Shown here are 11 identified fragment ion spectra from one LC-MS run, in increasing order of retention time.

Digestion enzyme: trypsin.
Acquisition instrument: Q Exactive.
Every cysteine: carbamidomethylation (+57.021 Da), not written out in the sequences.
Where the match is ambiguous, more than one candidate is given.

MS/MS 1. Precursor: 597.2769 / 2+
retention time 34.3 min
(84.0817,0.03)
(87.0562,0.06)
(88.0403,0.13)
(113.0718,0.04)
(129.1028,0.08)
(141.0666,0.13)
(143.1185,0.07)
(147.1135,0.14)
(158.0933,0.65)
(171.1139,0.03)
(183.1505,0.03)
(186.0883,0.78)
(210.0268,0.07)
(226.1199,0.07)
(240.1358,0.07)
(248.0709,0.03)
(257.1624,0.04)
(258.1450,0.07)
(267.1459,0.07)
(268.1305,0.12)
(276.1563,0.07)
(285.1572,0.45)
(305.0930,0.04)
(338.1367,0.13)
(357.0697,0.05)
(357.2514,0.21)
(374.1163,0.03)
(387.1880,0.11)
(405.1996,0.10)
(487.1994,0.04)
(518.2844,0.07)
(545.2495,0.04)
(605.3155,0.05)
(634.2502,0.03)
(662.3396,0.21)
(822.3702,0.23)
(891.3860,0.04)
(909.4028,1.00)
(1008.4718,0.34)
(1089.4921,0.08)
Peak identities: {"909.4028": "y8", "186.0883": "b2", "158.0933": "a2", "285.1572": "b3", "1008.4718": "y9", "822.3702": "y7", "662.3396": "y6", "147.1135": "y1", "268.1305": "b3-NH3", "387.1880": "y3-H2O", "405.1996": "y3", "129.1028": "y1-H2O", "276.1563": "y2", "258.1450": "y2-H2O", "267.1459": "b3-H2O", "518.2844": "y4", "143.1185": "int. AV-CO", "87.0562": "a1", "605.3155": "y5", "257.1624": "a3", "891.3860": "y8-H2O", "305.0930": "int. SCG", "84.0817": "immonium K-NH3", "171.1139": "int. AV", "248.0709": "int. SC"}
Proposed peptides:
1. NAVSCGSIEEK	confident, 99%
Formula: C47H80N14O20S; Precursor error: -0.1 ppm; Backbone bonds with an ion: 9 of 10; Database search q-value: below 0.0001; Neutral mass: 1192.539 Da

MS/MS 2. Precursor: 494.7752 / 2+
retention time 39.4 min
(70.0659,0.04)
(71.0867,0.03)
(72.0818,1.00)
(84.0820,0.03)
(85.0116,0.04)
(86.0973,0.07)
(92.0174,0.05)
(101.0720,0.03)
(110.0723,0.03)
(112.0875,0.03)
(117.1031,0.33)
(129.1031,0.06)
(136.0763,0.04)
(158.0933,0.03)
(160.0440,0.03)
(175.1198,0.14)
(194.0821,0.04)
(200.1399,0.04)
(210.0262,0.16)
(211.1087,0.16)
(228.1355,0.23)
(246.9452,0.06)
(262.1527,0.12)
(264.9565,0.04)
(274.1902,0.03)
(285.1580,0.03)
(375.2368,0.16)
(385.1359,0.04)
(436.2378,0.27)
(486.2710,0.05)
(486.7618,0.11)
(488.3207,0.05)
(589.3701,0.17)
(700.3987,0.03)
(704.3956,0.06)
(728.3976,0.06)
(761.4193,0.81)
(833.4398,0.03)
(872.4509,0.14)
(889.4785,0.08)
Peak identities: {"72.0818": "immonium V", "761.4193": "y7", "436.2378": "y8-H2O++", "228.1355": "b2", "589.3701": "y5", "211.1087": "b2-NH3", "375.2368": "y3", "872.4509": "y8-NH3", "175.1198": "y1", "889.4785": "y8", "86.0973": "immonium L/I", "704.3956": "y6", "488.3207": "y4", "200.1399": "a2", "158.0933": "y1-NH3", "112.0875": "immonium R-NH3", "101.0720": "immonium Q", "285.1580": "b3", "274.1902": "y2"}
Proposed peptides:
1. VQGDTITVR	confident, 99%
Formula: C41H73N13O15; Precursor error: +0.9 ppm; Backbone bonds with an ion: 8 of 8; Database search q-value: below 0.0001; Neutral mass: 987.536 Da

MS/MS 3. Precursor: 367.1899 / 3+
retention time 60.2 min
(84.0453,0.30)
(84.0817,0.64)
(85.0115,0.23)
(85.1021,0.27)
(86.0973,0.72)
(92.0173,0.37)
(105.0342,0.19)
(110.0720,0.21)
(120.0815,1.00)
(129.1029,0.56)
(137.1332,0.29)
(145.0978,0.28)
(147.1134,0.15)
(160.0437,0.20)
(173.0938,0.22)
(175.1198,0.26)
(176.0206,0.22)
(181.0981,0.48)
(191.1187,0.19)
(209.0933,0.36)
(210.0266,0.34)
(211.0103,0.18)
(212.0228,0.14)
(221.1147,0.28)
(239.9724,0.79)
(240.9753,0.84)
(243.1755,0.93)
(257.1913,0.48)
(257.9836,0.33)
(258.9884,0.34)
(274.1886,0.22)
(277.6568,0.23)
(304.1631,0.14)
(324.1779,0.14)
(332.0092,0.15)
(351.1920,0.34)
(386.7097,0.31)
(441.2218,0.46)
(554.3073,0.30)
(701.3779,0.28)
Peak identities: {"120.0815": "immonium F", "86.0973": "immonium L/I", "441.2218": "y3", "209.0933": "b2-H2O", "351.1920": "y5++", "386.7097": "y6++", "554.3073": "y4", "84.0453": "immonium E-H2O", "701.3779": "y5", "221.1147": "y3++", "175.1198": "y1", "277.6568": "y4++", "110.0720": "immonium H", "304.1631": "y2", "324.1779": "y8+++"}
Proposed peptides:
1. EPTAFLHER	confident, 99%
Formula: C49H74N14O15; Precursor error: +1.9 ppm; Backbone bonds with an ion: 7 of 8; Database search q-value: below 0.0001; Neutral mass: 1098.548 Da

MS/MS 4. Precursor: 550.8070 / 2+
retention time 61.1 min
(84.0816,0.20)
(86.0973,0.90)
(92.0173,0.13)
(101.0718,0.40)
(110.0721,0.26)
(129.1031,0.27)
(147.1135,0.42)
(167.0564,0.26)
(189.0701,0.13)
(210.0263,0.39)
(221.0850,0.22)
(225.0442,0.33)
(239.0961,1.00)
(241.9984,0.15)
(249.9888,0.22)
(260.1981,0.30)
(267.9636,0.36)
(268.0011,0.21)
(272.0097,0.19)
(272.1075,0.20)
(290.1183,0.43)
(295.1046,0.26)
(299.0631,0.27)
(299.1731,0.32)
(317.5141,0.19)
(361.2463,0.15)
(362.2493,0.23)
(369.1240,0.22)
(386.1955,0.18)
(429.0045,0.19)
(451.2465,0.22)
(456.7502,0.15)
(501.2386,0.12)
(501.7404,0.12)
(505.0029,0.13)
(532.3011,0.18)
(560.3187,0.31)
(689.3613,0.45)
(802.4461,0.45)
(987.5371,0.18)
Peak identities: {"86.0973": "immonium L/I", "802.4461": "y7", "689.3613": "y6", "101.0718": "immonium Q", "299.1731": "b3", "560.3187": "y5", "456.7502": "y8-H2O++"}
Proposed peptides:
1. LGQLETNLGR	fairly confident, 90%
Formula: C46H81N15O16; Precursor error: +0.8 ppm; Backbone bonds with an ion: 3 of 9; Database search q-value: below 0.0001; Neutral mass: 1099.599 Da

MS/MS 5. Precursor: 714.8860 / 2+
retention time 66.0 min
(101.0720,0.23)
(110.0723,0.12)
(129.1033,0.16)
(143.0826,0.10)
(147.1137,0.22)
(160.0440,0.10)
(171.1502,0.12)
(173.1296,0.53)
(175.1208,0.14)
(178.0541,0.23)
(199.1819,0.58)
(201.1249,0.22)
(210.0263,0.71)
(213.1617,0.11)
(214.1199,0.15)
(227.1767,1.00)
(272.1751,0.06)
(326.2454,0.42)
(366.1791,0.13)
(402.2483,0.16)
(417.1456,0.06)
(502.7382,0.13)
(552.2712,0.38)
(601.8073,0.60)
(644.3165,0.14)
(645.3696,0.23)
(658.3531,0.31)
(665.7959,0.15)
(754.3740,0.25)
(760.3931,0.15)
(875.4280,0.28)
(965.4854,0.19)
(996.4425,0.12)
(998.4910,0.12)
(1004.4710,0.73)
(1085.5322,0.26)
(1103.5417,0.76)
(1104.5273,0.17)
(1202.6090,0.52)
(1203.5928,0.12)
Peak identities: {"227.1767": "b2", "1103.5417": "y9", "1004.4710": "y8", "601.8073": "y10++", "199.1819": "a2", "1202.6090": "y10", "326.2454": "b3", "552.2712": "y9++", "658.3531": "y11++", "875.4280": "y7", "1085.5322": "y9-H2O", "645.3696": "y5", "402.2483": "y3", "760.3931": "y6", "175.1208": "y1", "502.7382": "y8++", "213.1617": "int. LV"}
Proposed peptides:
1. ILVVEDDKDLNR	confident, 99%
Formula: C61H105N17O22; Precursor error: -3.2 ppm; Backbone bonds with an ion: 9 of 11; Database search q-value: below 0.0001; Neutral mass: 1427.757 Da

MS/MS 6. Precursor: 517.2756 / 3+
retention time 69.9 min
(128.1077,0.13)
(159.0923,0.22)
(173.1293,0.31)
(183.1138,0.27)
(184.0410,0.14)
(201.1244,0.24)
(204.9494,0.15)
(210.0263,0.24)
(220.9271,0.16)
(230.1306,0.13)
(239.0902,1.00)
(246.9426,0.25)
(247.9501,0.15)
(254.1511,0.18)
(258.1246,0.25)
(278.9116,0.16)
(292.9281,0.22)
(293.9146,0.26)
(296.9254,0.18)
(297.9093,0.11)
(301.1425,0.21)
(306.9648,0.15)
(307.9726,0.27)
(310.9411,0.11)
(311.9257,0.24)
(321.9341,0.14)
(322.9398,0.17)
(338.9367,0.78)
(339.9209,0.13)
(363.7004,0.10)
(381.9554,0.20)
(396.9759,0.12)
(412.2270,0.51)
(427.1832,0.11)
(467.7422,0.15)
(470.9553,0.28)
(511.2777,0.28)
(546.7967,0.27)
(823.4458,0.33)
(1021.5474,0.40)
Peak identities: {"412.2270": "y7++", "1021.5474": "y9", "823.4458": "y7", "173.1293": "a2", "511.2777": "y9++", "546.7967": "y10++", "183.1138": "b2-H2O", "201.1244": "b2", "159.0923": "immonium W", "254.1511": "b3-H2O", "363.7004": "y6++"}
Proposed peptides:
1. VTAWAPTPHETIAR	fairly confident, 90%
Formula: C70H108N20O20; Precursor error: +0.1 ppm; Backbone bonds with an ion: 5 of 13; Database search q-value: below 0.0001; Neutral mass: 1548.805 Da

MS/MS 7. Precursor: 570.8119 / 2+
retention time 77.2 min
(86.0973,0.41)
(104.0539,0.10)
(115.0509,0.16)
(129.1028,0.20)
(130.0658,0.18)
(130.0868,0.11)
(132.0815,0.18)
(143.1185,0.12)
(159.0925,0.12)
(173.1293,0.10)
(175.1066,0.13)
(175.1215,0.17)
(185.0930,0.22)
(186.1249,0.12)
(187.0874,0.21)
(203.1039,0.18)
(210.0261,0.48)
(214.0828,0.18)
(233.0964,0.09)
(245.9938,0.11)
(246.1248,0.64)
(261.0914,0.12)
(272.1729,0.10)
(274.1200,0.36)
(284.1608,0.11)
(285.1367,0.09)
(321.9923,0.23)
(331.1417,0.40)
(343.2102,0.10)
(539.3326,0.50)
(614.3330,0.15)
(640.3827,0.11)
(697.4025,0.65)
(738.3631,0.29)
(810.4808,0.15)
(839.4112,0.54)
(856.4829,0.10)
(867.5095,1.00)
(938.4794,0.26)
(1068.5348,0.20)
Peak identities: {"867.5095": "y9", "697.4025": "y7", "246.1248": "a2", "539.3326": "y5", "86.0973": "immonium L/I", "331.1417": "b3", "274.1200": "b2", "175.1215": "y1", "810.4808": "y8", "159.0925": "immonium W", "640.3827": "y6", "272.1729": "y2", "343.2102": "y3"}
Proposed peptides:
1. SWGLGTPVAPR	confident, 99%
Formula: C52H81N15O14; Precursor error: +0.4 ppm; Backbone bonds with an ion: 8 of 10; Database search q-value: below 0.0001; Neutral mass: 1139.609 Da

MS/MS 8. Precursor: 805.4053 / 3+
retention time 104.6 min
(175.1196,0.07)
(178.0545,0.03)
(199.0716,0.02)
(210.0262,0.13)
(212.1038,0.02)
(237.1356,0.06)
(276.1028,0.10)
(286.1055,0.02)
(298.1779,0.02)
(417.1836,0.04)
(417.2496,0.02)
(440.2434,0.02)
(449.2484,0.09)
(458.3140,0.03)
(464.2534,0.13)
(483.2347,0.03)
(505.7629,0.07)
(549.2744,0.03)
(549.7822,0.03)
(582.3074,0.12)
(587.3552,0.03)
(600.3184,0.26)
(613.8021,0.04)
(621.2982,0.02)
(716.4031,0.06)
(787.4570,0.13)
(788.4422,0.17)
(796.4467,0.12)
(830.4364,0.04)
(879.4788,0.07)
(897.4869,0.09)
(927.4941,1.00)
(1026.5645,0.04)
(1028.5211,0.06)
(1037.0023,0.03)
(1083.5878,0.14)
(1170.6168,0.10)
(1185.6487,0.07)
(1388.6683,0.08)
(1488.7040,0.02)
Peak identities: {"927.4941": "y8", "600.3184": "b5", "1083.5878": "y10", "464.2534": "y8++", "796.4467": "b7", "582.3074": "b5-H2O", "1170.6168": "y11", "449.2484": "b8++", "897.4869": "b8", "1388.6683": "b13", "175.1196": "y1", "879.4788": "b8-H2O", "505.7629": "b9-H2O++", "237.1356": "b2", "716.4031": "y6", "1028.5211": "b9", "613.8021": "b11-H2O++", "1026.5645": "y9", "830.4364": "y7", "587.3552": "y5", "483.2347": "b4-H2O", "549.2744": "b10-H2O++", "458.3140": "y4", "440.2434": "b8-H2O++", "212.1038": "int. PN", "298.1779": "int. TVP"}
Proposed peptides:
1. HVYTVPVTMSESGVPNEELAVR	confident, 99%
Formula: C105H168N28O35S; Precursor error: -0.3 ppm; Backbone bonds with an ion: 14 of 21; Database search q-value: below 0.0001; Neutral mass: 2413.194 Da

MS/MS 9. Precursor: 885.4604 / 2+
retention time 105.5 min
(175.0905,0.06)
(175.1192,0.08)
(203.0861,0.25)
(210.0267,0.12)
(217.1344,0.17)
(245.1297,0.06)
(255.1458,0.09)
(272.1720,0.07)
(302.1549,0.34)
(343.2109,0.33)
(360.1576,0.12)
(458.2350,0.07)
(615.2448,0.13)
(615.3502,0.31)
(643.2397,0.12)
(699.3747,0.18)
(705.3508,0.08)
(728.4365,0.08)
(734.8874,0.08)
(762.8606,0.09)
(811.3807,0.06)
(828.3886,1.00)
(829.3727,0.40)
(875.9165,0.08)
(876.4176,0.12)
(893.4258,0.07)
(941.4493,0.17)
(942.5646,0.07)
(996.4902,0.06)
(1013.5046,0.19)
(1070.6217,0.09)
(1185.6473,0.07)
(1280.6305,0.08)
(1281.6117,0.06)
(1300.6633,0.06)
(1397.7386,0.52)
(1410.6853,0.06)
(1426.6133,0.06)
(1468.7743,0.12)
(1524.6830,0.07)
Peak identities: {"1397.7386": "y12", "302.1549": "b3", "615.3502": "y5", "203.0861": "b2", "699.3747": "y12++", "941.4493": "b9", "1468.7743": "y13", "1070.6217": "y9", "734.8874": "y13++", "728.4365": "y6", "175.1192": "y1", "942.5646": "y8", "1185.6473": "y10", "175.0905": "a2", "1300.6633": "y11"}
Proposed peptides:
1. MAVAPDDQLTLPTLER	confident, 99%
Formula: C76H128N20O26S; Precursor error: +1.9 ppm; Backbone bonds with an ion: 11 of 15; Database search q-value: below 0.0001; Neutral mass: 1768.906 Da

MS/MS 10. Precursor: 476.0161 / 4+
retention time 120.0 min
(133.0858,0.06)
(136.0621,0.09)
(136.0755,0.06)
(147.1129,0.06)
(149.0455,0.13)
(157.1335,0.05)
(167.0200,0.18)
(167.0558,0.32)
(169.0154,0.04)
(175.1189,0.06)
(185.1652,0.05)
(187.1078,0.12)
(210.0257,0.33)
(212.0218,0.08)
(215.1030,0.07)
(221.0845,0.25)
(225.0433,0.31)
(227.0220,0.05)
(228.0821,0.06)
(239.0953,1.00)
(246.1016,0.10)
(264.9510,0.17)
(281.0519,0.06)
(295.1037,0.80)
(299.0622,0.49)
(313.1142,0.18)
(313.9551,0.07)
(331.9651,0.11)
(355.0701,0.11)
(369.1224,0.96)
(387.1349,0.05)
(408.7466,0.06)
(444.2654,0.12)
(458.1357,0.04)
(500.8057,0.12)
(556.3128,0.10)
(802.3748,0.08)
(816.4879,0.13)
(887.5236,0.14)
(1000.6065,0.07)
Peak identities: {"887.5236": "y8", "816.4879": "y7", "444.2654": "y8++", "500.8057": "y9++", "556.3128": "b6", "802.3748": "b8", "1000.6065": "y9", "408.7466": "y7++", "147.1129": "y1"}
Proposed peptides:
1. LKDGAAMDVIAGELKLEK	fairly confident, 90%
Formula: C83H145N21O27S; Precursor error: +0.7 ppm; Backbone bonds with an ion: 6 of 17; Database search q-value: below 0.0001; Neutral mass: 1900.035 Da

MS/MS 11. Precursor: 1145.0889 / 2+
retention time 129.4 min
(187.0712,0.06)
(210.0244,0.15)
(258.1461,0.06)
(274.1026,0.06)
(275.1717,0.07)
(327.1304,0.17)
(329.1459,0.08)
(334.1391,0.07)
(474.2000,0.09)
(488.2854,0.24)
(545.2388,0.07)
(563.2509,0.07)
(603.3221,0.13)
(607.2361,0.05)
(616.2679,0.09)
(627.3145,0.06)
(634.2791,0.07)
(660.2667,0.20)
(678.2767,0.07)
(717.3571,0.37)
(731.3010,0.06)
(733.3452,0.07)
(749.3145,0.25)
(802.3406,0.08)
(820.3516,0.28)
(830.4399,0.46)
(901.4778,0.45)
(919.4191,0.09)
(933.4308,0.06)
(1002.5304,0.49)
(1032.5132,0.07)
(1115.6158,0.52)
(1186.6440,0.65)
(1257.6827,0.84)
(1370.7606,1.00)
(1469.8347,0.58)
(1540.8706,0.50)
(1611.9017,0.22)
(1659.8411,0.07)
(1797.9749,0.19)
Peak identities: {"1370.7606": "y13", "1257.6827": "y12", "1186.6440": "y11", "1469.8347": "y14", "1115.6158": "y10", "1540.8706": "y15", "1002.5304": "y9", "830.4399": "y7", "901.4778": "y8", "717.3571": "y6", "820.3516": "b9", "749.3145": "b8", "488.2854": "y4", "1611.9017": "y16", "660.2667": "b7-H2O", "1797.9749": "y18", "327.1304": "b4-H2O", "474.2000": "b5-H2O", "919.4191": "b10", "802.3406": "b9-H2O", "329.1459": "int. DNV", "1032.5132": "b11", "678.2767": "b7", "275.1717": "y2", "334.1391": "int. AFD", "731.3010": "b8-H2O", "274.1026": "b3", "258.1461": "y2-NH3", "187.0712": "b2", "607.2361": "b6"}
Proposed peptides:
1. GESAFDAAAVLAALTALNDNVQK	confident, 99%
Formula: C99H161N27O35; Precursor error: -0.7 ppm; Backbone bonds with an ion: 17 of 22; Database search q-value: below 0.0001; Neutral mass: 2288.163 Da